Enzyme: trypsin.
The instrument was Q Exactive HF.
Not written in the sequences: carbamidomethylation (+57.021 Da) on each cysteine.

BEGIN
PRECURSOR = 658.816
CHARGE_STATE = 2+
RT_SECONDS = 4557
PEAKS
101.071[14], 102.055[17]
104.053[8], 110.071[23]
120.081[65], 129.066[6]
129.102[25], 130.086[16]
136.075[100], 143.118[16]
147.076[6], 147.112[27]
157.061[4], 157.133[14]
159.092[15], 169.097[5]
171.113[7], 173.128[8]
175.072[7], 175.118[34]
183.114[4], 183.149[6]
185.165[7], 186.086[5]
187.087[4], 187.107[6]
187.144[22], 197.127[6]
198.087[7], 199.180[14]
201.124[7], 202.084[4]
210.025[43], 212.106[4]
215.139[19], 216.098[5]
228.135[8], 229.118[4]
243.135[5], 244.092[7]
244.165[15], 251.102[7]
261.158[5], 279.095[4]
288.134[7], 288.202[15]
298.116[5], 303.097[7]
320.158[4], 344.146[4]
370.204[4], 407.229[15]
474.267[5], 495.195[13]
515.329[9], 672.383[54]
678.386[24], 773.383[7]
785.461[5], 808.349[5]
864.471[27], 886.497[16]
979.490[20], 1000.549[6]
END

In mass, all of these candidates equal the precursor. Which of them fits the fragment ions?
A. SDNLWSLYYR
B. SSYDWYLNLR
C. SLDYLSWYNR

SSYDWYLNLR (B). Matched b and y ions: 1 for A, 7 for B and 2 for C.

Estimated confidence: 99%
What each peak is: y1 (175.118) | y2 (288.202) | y4 (515.329) | y5 (678.386) | y6 (864.471) | y7 (979.490) | b2 (175.072) | b2-H2O (157.061) | a2 (147.076) | imm. Y (136.075) | imm. W (159.092)